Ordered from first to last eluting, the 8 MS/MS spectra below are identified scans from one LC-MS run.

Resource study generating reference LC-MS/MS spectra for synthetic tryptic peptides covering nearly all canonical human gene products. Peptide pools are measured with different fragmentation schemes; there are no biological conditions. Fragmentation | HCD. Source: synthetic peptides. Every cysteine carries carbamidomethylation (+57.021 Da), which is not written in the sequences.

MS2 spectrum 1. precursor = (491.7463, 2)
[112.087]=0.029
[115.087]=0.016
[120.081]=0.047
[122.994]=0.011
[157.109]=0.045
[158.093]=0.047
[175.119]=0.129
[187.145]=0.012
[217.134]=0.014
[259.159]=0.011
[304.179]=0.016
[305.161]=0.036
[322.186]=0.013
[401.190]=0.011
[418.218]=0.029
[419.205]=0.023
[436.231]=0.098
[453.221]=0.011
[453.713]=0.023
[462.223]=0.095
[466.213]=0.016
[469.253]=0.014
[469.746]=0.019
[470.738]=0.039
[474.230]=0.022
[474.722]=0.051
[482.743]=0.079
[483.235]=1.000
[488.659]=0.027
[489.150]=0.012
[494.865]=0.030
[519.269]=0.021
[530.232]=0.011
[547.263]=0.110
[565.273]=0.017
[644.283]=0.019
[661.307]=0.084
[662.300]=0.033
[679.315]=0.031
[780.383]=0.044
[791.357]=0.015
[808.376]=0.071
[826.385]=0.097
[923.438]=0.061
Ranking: {"RFNENFR": "secure, 99%"}
Modifications: none
Theoretical neutral mass: 981.4781 Da
Observed mass: 981.478 Da
Fragment annotation: imm R-NH3 (112.09); imm F (120.08); y1-H2O+ (157.11); y1-NH3+ (158.09); y1+ (175.12); b2+ (304.18); y2-NH3+ (305.16); y2+ (322.19); b3-NH3+ (401.19); b3+ (418.22); y3-NH3+ (419.21); y3+ (436.23); precursor-H2O++ (482.74); precursor-NH3++ (483.24); a4+ (519.27); b4-NH3+ (530.23); b4+ (547.26); y4+ (565.27); b5-NH3+ (644.28); b5+ (661.31); y5+ (679.32); a6+ (780.38); b6+ (808.38); y6+ (826.39)

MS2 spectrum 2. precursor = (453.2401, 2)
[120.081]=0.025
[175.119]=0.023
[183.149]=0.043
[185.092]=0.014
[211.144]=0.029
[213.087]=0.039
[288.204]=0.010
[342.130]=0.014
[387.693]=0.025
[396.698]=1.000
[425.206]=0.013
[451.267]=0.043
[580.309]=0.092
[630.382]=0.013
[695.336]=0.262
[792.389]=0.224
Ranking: {"LPDEYLR": "secure, 99%"}
Modifications: none
Theoretical neutral mass: 904.4654 Da
Observed mass: 904.466 Da
Fragment annotation: y1+ (175.12); a2+ (183.15); int PD-CO (185.09); b2+ (211.14); int PD (213.09); y2+ (288.20); int PDE (342.13); y6-H2O++ (387.69); y6++ (396.70); y3+ (451.27); y4+ (580.31); y5+ (695.34); y6+ (792.39)

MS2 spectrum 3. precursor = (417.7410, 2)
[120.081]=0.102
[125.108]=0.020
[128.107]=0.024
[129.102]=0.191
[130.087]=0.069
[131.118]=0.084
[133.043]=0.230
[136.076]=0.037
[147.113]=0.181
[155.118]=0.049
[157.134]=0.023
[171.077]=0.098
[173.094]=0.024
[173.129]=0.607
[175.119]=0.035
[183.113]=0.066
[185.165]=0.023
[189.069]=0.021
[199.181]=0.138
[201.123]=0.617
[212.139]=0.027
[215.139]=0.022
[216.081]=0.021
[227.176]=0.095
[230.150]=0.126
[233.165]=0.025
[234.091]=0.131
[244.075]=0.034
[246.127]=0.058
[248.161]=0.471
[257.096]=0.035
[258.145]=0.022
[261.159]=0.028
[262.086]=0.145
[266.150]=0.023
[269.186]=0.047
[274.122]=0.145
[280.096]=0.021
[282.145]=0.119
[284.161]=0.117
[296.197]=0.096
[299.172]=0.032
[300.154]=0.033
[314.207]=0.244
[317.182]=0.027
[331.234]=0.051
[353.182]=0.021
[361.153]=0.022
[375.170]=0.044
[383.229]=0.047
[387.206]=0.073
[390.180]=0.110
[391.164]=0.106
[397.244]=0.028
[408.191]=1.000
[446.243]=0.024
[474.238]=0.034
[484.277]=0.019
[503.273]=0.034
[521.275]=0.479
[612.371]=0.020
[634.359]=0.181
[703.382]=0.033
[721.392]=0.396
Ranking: {"ISLLCTK": "secure, 99%"}
Modifications: only the fixed ones
Theoretical neutral mass: 833.4681 Da
Observed mass: 833.467 Da
Fragment annotation: y1-H2O+ (129.10); y1-NH3+ (130.09); imm C(cam) (133.04); y1+ (147.11); a2+ (173.13); b2-H2O+ (183.11); int LL-CO (199.18); b2+ (201.12); int LL (227.18); y2-H2O+ (230.15); int CT-CO (234.09); int CT-H2O (244.08); int LC-CO (246.13); y2+ (248.16); int CT (262.09); int LC (274.12); b3-H2O+ (296.20); b3+ (314.21); int LCT (375.17); int LLC (387.21); y3-H2O+ (390.18); y3-NH3+ (391.16); y3+ (408.19); int SLLC (474.24); y4+ (521.28); y5+ (634.36); y6-H2O+ (703.38); y6+ (721.39)

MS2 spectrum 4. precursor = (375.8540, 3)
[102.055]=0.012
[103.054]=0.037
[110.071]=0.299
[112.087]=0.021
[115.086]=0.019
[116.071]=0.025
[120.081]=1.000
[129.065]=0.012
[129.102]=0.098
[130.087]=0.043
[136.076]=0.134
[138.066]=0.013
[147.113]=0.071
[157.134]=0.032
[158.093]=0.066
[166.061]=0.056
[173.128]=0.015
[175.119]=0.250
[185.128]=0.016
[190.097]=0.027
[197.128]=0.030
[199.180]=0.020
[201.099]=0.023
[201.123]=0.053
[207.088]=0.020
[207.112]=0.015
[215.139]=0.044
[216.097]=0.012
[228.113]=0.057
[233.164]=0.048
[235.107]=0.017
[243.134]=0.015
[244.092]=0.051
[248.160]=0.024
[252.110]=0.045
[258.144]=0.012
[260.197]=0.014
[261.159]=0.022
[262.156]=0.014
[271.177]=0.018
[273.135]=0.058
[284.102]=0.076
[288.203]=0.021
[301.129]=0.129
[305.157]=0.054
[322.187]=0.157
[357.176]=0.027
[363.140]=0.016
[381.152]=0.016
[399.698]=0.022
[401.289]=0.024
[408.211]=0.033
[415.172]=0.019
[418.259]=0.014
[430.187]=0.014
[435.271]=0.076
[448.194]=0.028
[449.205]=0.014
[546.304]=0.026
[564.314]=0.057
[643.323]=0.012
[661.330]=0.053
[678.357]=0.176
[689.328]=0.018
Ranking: {"FYHNELFR": "secure, 99%"}
Modifications: none
Theoretical neutral mass: 1124.5403 Da
Observed mass: 1124.540 Da
Fragment annotation: imm E (102.06); imm H (110.07); imm R-NH3 (112.09); imm F (120.08); imm Y (136.08); y1-NH3+ (158.09); y1+ (175.12); int EL-CO (215.14); int NE-CO (216.10); int LF-CO (233.16); int EL (243.13); int NE (244.09); int HN (252.11); int LF (261.16); int YH-CO (273.14); int YH (301.13); y2-NH3+ (305.16); y2+ (322.19); int NEL (357.18); int HNE-H2O (363.14); int HNE (381.15); y6-NH3++ (399.70); y6++ (408.21); int YHN (415.17); b3-H2O+ (430.19); y3+ (435.27); b3+ (448.19); y4-H2O+ (546.30); y4+ (564.31); y5-NH3+ (661.33); y5+ (678.36)

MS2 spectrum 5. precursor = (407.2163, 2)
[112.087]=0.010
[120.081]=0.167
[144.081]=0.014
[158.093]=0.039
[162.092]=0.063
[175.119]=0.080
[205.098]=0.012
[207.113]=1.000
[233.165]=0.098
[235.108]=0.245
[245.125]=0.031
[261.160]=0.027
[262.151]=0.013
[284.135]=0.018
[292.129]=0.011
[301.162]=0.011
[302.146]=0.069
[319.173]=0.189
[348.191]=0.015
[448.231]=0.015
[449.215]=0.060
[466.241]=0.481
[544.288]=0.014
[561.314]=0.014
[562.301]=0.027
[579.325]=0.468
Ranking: {"SFLFGSR": "secure, 99%"}
Modifications: none
Theoretical neutral mass: 812.4181 Da
Observed mass: 812.418 Da
Fragment annotation: imm R-NH3 (112.09); imm F (120.08); y1-NH3+ (158.09); y1+ (175.12); int FG (205.10); a2+ (207.11); int FL-CO (233.17); b2+ (235.11); y2-NH3+ (245.13); int FL (261.16); y2+ (262.15); int FGS (292.13); y3-H2O+ (301.16); y3-NH3+ (302.15); y3+ (319.17); b3+ (348.19); y4-H2O+ (448.23); y4-NH3+ (449.22); y4+ (466.24); y5-H2O+ (561.31); y5-NH3+ (562.30); y5+ (579.33)

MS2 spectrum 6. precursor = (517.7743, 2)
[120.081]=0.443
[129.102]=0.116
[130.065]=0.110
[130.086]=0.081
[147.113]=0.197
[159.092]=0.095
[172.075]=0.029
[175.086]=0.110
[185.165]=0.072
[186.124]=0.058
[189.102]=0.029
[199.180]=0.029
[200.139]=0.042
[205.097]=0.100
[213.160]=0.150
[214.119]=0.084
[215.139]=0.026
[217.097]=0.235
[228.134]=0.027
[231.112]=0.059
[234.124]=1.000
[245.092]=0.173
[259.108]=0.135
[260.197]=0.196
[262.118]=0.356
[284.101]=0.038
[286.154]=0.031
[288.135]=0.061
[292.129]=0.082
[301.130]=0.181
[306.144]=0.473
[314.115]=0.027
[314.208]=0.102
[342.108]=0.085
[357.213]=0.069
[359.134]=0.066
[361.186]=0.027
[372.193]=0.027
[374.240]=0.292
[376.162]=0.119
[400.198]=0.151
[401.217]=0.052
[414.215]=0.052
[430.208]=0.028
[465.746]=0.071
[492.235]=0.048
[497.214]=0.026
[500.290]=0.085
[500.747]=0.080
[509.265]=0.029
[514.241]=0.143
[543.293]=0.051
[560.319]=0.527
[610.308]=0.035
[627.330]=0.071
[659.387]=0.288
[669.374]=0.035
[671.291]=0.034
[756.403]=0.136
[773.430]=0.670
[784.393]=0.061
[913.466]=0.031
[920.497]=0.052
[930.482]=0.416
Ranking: {"NFNVWNIK": "secure, 99%"}
Modifications: none
Theoretical neutral mass: 1033.5345 Da
Observed mass: 1033.534 Da
Fragment annotation: imm F (120.08); y1-H2O+ (129.10); y1-NH3+ (130.09); y1+ (147.11); imm W (159.09); int NV-CO (186.12); int NI-CO (200.14); int NV (214.12); int NI (228.13); a2+ (234.12); b2-NH3+ (245.09); y2+ (260.20); b2+ (262.12); int VW (286.15); int WN (301.13); y3-NH3+ (357.21); b3-NH3+ (359.13); int FNV (361.19); y3+ (374.24); b3+ (376.16); int NVW (400.20); int WNI (414.22); precursor-NH3++ (509.27); int NVWN (514.24); y4-NH3+ (543.29); y4+ (560.32); y5+ (659.39); y6-NH3+ (756.40); y6+ (773.43); y7+ (920.50)

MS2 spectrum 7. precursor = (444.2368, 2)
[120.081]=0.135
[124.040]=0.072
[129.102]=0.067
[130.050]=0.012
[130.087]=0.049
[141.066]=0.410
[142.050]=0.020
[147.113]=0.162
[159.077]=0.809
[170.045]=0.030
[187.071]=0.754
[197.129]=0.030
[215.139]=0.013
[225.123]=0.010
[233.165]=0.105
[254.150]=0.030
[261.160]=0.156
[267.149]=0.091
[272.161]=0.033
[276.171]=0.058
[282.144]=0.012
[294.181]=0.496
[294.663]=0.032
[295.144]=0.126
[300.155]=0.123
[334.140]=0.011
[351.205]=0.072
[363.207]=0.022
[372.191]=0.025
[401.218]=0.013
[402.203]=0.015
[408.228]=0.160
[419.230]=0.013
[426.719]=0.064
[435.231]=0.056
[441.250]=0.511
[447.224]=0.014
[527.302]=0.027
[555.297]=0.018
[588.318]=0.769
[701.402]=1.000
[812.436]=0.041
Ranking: {"GELFFFK": "secure, 99%"}
Modifications: none
Theoretical neutral mass: 886.4589 Da
Observed mass: 886.459 Da
Fragment annotation: imm F (120.08); y1-H2O+ (129.10); y1-NH3+ (130.09); y1+ (147.11); a2+ (159.08); b2+ (187.07); int LF-CO (233.17); int LF (261.16); int FF-CO (267.15); a3+ (272.16); y2-H2O+ (276.17); b3-H2O+ (282.14); y2+ (294.18); y4++ (294.66); int FF (295.14); b3+ (300.16); y5++ (351.21); int LFF (408.23); a4+ (419.23); precursor-H2O++ (435.23); y3+ (441.25); b4+ (447.22); int LFFF (555.30); y4+ (588.32); y5+ (701.40); y6-H2O+ (812.44)

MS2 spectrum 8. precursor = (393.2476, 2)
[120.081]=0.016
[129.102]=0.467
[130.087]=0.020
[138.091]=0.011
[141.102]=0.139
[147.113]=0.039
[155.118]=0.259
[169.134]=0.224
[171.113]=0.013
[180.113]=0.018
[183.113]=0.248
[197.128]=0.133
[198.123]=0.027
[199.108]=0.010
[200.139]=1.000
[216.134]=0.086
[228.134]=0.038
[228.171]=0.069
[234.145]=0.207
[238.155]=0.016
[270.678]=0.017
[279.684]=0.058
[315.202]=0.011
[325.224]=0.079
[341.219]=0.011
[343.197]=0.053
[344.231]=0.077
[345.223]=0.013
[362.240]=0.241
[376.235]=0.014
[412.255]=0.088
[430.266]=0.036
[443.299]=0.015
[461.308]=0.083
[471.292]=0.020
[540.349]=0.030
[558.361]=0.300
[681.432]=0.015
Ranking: {"NIPVKSK": "secure, 99%"}
Modifications: none
Theoretical neutral mass: 784.4807 Da
Observed mass: 784.481 Da
Fragment annotation: y1-H2O+ (129.10); y1-NH3+ (130.09); y1+ (147.11); int PV-CO (169.13); int PV (197.13); a2+ (200.14); y2-H2O+ (216.13); b2+ (228.13); int VK (228.17); y2+ (234.15); y5-H2O++ (270.68); y5++ (279.68); int VKS (315.20); int PVK (325.22); y3-H2O+ (344.23); y3+ (362.24); int PVKS (412.26); y4-H2O+ (443.30); y4+ (461.31); y5-H2O+ (540.35); y5+ (558.36)